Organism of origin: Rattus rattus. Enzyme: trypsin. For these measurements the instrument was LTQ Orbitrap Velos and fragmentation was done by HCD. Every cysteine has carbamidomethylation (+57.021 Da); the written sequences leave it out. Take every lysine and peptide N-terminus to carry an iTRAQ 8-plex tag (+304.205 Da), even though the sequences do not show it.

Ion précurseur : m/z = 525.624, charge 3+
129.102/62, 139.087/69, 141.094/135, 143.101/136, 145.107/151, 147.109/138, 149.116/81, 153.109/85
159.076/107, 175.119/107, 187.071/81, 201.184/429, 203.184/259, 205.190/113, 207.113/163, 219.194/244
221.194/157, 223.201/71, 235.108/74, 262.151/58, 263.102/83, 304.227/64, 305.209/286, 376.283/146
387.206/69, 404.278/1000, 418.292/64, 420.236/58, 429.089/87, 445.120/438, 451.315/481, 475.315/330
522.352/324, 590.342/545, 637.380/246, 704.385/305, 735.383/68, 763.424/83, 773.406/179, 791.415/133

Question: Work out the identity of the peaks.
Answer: y1 = 451.315, y2 = 522.352, y3 = 637.380, b1 = 404.278, b2 = 475.315, b3 = 590.342, b4 = 704.385, b5 = 791.415, b5-H2O = 773.406, a1 = 376.283, a5 = 763.424, int AD-CO = 159.076, int AD = 187.071, int SF-CO = 207.113, int SF = 235.108, int FD = 263.102, intact tag = 305.209

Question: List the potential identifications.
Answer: VADNSFDAK
Chance of being right: 99%
Not ruled out: none found

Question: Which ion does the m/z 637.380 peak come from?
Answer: The annotation at m/z 637.380 is y3, which stands for the last 3 residues (DAK), charge 1+.

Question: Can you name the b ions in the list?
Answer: b1, b2, b3, b4 and b5.

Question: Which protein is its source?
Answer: Nucleolar and coiled-body phosphoprotein 1 (Nolc1, P41777, Rattus norvegicus), residues 644 to 652.